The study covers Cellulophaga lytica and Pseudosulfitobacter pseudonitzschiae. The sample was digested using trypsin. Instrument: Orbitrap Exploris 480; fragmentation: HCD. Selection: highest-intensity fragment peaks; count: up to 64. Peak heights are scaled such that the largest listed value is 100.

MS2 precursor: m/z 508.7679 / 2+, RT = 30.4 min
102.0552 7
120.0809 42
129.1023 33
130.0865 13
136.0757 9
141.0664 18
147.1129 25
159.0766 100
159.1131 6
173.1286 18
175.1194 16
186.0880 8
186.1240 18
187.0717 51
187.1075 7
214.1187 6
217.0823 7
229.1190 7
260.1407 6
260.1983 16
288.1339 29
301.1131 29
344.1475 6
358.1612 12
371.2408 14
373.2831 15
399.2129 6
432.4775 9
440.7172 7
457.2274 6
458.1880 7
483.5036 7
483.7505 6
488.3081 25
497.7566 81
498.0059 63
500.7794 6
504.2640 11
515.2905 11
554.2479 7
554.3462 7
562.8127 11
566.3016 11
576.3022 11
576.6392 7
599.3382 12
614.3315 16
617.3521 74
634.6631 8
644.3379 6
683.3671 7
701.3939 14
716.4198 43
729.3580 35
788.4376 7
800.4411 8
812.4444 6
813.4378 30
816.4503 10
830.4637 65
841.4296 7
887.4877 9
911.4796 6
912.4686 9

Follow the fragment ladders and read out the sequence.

A neutral mass of 1015.521 Da follows from the precursor at m/z 508.7679 with charge 2+.

Reading from the C-terminal end, the y series starts at water plus a proton (19.018):
y1 147.1129: +128.0951 = K
y2 260.1983: +113.0854 = L/I
y3 373.2831: +113.0848 = L/I
y4 488.3081: +115.0250 = D
y5 617.3521: +129.0440 = E
y6 716.4198: +99.0677 = V
y7 830.4637: +114.0439 = N
MH+ - last y ion: 186.06 = a gap that fits W, or A + D, or E + G (order open)

For the b series, read from the N-terminus and start from a proton (1.007):
b(n) 187.0717: +186.0644 = a gap that fits W, or A + D, or E + G (order open)
b(n) 301.1131: +114.0414 = N

Together the steps give <186.0644>NVEDLLK, with each open stretch written as its mass. Each L may be isoleucine.

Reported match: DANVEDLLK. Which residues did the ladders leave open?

DA weighs 186.064, for the gap of 186.0644.
The whole peptide comes to 1015.519 Da, against 1015.521 measured.

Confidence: 0.99
Interpreted peaks: 102.0552 E immonium | 129.1023 y1-H2O | 130.0865 y1-NH3 | 147.1129 y1 | 159.0766 a2 | 186.0880 internal-AN | 186.1240 internal-NV-CO | 187.0717 b2 | 214.1187 internal-NV | 229.1190 internal-VE | 260.1983 y2 | 301.1131 b3 | 344.1475 internal-VED | 358.1612 internal-EDL | 373.2831 y3 | 457.2274 internal-VEDL | 458.1880 internal-NVED | 488.3081 y4 | 599.3382 y5-H2O | 617.3521 y5 | 716.4198 y6 | 813.4378 y7-NH3 | 830.4637 y7